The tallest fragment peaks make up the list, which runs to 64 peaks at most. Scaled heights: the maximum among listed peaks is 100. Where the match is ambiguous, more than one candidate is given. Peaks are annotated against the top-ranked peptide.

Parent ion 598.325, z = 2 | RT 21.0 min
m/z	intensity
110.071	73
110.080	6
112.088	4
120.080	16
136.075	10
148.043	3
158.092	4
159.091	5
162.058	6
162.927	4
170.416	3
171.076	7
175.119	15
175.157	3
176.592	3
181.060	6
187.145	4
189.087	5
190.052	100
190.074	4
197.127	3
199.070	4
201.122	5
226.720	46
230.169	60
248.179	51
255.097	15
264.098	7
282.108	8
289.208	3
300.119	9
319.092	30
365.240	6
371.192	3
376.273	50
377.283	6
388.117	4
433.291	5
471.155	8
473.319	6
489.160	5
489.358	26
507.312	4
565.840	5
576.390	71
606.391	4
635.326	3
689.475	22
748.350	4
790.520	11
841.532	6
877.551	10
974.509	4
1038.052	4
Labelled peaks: {"162.058": "a1+", "171.076": "int ST-H2O", "189.087": "int ST", "190.052": "b1+", "201.122": "int IS", "230.169": "whole tag", "255.097": "b2-CH4SO+", "319.092": "b2+", "376.273": "y1+", "377.283": "y1+ isotope", "388.117": "b3-H2O+", "489.160": "b4-H2O+", "489.358": "y2+", "576.390": "y3+", "689.475": "y4+", "790.520": "y5+", "877.551": "y6+"}
Leading candidate: (ac)-M(ox)ESTISLK(tmt) (prob. 99%)
Modifications: acetylation on the N-terminus, oxidation on M1 and a TMT 6/10/11-plex tag on K8
Formula: C48[13C]4H91N10[15N]O18S
Calculated monoisotopic mass: 1194.6369 Da
Matched intensity: 55%
Backbone bonds with an ion: 7 of 7
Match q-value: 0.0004
From protein: Mitochondrial import receptor subunit TOM7-1 (TOM7-1, Q9ASY8)
Location: 1-8
Organism: Arabidopsis thaliana

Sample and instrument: Species: Arabidopsis thaliana. Sample conditions: material: whole seedlings. The digestion used trypsin. Tandem mass spectra were obtained on Q Exactive by means of HCD fragmentation.